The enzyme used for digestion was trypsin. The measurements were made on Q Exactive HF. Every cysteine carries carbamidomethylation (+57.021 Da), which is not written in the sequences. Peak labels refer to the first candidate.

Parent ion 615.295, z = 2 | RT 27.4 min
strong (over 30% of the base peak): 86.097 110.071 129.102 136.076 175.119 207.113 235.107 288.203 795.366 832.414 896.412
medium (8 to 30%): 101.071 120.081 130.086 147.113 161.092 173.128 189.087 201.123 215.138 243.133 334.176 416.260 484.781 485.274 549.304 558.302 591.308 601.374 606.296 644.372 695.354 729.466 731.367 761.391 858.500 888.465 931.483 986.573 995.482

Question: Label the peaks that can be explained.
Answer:
mz,ion
175.12,y1+
591.31,y5+
795.37,y7+
896.41,y8+
995.48,y9+
235.11,b2+
334.18,b3+
731.37,y7-CH4SO+
832.41,y8-CH4SO+
931.48,y9-CH4SO+
207.11,a2+
173.13,internal VT-CO
201.12,internal VT
136.08,imm(Y)

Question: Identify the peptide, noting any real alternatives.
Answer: YAVTGM[+15.9949]TESVR (confidence 99%)

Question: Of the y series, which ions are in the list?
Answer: y1, y5, y7, y8 and y9.

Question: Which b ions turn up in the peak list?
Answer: b2 and b3.